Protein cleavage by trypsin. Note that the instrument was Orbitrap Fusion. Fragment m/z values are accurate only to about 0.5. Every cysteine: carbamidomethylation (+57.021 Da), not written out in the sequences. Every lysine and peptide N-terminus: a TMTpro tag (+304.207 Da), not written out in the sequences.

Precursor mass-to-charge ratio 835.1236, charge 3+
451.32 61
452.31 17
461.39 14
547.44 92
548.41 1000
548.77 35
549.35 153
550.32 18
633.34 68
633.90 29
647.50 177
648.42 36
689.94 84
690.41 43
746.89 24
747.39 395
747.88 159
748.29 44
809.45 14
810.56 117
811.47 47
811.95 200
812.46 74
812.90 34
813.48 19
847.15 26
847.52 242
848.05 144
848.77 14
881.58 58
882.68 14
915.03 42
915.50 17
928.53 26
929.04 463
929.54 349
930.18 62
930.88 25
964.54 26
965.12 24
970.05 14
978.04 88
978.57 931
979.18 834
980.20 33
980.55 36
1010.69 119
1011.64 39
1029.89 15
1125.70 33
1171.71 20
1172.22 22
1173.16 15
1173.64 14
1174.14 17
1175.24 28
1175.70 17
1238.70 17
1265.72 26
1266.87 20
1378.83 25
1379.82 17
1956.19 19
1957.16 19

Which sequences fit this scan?
RPCFSALELDEAYVPK
Certainty: 99%

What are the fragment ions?
y1 (451.32); y1+i (452.31); b1 (461.39); y2 (548.41); b8^2 (633.34); y3 (647.50); y3+i (648.42); b9^2 (689.94); b10^2 (747.39); y4 (810.56); y4+i (811.47); b11^2 (811.95); b12^2 or b4-H2O (847.52); y5 (881.58); y5+i (882.68); b13^2 (929.04); y14-H2O^2 (964.54); b14^2 (978.57); y6 (1010.69); y6+i (1011.64); y7 (1125.70); y8 (1238.70); b8 (1265.72); b8+i (1266.87); b9 (1378.83); b9+i (1379.82)